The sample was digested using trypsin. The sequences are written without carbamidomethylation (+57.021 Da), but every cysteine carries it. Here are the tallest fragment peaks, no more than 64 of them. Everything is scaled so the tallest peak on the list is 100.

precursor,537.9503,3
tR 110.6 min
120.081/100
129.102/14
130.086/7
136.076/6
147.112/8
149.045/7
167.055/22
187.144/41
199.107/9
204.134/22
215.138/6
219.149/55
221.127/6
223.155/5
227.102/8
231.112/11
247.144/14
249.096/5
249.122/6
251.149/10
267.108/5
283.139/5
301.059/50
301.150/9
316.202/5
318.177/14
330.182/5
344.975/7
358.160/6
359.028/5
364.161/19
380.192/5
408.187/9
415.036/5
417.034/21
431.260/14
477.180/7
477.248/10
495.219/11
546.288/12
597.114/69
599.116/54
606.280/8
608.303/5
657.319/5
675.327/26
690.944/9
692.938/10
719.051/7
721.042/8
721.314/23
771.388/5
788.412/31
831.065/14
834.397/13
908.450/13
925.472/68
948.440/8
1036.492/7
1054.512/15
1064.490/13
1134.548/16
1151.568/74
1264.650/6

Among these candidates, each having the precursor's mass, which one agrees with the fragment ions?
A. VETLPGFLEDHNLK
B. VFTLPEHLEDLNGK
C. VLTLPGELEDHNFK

Best fit: B
Number of matched b and y ions: 1 for A, 12 for B and 1 for C.

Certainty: very high
Interpreted peaks: 147.112 y(1); 204.134 y(2); 318.177 y(3); 431.260 y(4); 546.288 y(5); 675.327 y(6); 788.412 y(7); 925.472 y(8); 1054.512 y(9); 1151.568 y(10); 1264.650 y(11); 247.144 b(2); 129.102 y(1)-H2O; 130.086 y(1)-NH3; 301.150 y(3)-NH3; 657.319 y(6)-H2O; 771.388 y(7)-NH3; 908.450 y(8)-NH3; 1134.548 y(10)-NH3; 330.182 b(3)-H2O; 219.149 a(2); 187.144 TL-CO internal; 199.107 PE-CO internal; 215.138 TL internal; 221.127 FT-CO internal; 223.155 HL-CO internal; 227.102 PE internal; 231.112 FT-H2O internal; 249.096 EH-H2O internal; 249.122 FT internal; 251.149 HL internal; 267.108 EH internal; 358.160 LED internal; 364.161 PEH internal; 380.192 EHL internal; 477.248 LPEH internal; 495.219 HLED internal; 721.314 PEHLED internal; 120.081 immonium F